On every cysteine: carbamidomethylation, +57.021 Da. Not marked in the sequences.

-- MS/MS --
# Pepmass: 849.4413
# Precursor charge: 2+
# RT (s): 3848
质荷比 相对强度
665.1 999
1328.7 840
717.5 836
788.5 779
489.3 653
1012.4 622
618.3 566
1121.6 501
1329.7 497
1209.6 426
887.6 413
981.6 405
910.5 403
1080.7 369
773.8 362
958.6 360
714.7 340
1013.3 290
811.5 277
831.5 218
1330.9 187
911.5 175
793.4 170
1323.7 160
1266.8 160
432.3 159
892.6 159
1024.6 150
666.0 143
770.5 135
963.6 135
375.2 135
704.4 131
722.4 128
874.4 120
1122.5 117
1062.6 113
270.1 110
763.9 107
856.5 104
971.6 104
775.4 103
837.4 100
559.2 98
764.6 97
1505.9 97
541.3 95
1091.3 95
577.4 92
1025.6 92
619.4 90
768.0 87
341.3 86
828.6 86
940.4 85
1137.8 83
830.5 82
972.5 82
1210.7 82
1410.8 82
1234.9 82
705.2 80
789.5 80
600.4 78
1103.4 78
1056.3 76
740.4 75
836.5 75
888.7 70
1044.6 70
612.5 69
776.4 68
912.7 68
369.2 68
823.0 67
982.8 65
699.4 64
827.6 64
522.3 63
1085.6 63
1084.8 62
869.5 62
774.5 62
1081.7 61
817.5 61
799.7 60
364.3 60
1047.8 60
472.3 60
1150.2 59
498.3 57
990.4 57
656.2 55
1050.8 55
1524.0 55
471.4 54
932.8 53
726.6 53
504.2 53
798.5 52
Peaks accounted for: {"y3": 375.2, "y4": 432.3, "y5": 489.3, "y6": 618.3, "y7": 717.5, "y8": 788.5, "y9": 887.6, "y10": 958.6, "y11": 1121.6, "y12": 1234.9, "b6": 577.4, "b7": 740.4, "b8": 811.5, "b9": 910.5, "b10": 981.6, "b11": 1080.7, "b12": 1209.6, "b13": 1266.8, "b14": 1323.7, "b15": 1410.8, "y5-H2O": 471.4, "y5-NH3": 472.3, "y6-H2O": 600.4, "y7-H2O": 699.4, "y8-H2O": 770.5, "y9-H2O": 869.5, "b7-H2O": 722.4, "b8-H2O": 793.4, "b9-H2O": 892.6, "b10-H2O": 963.6, "b11-H2O": 1062.6, "b16-H2O": 1505.9, "y6 M+1": 619.4, "y8 M+1": 789.5, "y9 M+1": 888.7, "b9 M+1": 911.5, "b10 M+1": 982.8, "b11 M+1": 1081.7, "y11 M+1": 1122.5, "b12 M+1": 1210.7}
Suggested sequence: GAFSTLYAVAVEGGSIR [very likely, 90%]
Mods: none; Calculated monoisotopic mass: 1696.8784 Da; Mass error: -6.1 ppm; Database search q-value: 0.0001; Source protein: Uncharacterized protein (25N14.160, Q586K1); Location: 833-849; Species: Trypanosoma brucei; Neutral mass: 1696.868 Da

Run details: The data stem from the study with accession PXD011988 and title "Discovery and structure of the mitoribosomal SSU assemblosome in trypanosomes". Origin (species): Trypanosoma brucei brucei TREU927. The sample: strain: TREU927; material: affinity-purified mitoribosomal small subunit assembly intermediate. The proteins were cleaved with trypsin. Instrument: LTQ Orbitrap Elite. MS2 resolution: low (0.5 m/z tolerance).